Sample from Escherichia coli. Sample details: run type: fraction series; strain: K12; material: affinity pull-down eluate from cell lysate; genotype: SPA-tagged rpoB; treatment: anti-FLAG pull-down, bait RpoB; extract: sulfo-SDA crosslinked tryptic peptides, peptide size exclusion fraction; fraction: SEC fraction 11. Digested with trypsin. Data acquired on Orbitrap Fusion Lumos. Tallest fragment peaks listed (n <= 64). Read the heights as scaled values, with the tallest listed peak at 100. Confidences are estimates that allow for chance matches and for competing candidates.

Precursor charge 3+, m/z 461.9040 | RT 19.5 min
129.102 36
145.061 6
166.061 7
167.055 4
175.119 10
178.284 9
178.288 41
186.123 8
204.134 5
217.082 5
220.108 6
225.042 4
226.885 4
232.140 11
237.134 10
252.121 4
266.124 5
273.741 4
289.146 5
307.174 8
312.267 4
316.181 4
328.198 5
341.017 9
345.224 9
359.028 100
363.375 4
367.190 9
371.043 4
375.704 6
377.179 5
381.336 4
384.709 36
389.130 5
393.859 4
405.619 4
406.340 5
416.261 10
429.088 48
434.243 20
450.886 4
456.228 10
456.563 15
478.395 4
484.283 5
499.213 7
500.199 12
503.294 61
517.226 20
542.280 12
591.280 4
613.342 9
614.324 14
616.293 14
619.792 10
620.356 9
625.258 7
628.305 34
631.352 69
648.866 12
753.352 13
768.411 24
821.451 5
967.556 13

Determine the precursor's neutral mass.
First m/z − 1.00728, then × 3: 1382.690 Da.

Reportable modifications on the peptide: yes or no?
No.

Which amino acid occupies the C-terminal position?
Arginine, R.

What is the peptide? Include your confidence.
KGDTDVHQSALGR (0.99)

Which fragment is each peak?
m/z 175.119: y1
m/z 186.123: b2
m/z 217.082: internal-DT
m/z 232.140: y2
m/z 237.134: internal-VH
m/z 266.124: internal-HQ
m/z 307.174: y6-H2O++
m/z 316.181: y6++
m/z 328.198: y3-NH3
m/z 345.224: y3
m/z 375.704: y7-H2O++
m/z 377.179: b7++
m/z 384.709: y7++
m/z 389.130: internal-GDTD
m/z 416.261: y4
m/z 434.243: y8++
m/z 456.228: p-NH3+++
m/z 456.563: p-NH3+++ isotope
m/z 499.213: b5-H2O
m/z 500.199: b5-NH3
m/z 503.294: y5
m/z 517.226: b5
m/z 542.280: y10++
m/z 591.280: y11-NH3++
m/z 613.342: y6-H2O
m/z 614.324: y6-NH3
m/z 616.293: b6
m/z 619.792: y12-NH3++
m/z 628.305: y12++
m/z 631.352: y6
m/z 753.352: b7
m/z 768.411: y7

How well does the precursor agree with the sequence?
Theory gives m/z 461.9040; the error is then -0.1 ppm.

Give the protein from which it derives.
RecBCD enzyme subunit RecB (recB, P08394), residues 828 to 840.

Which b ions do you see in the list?
b2, b5, b6 and b7.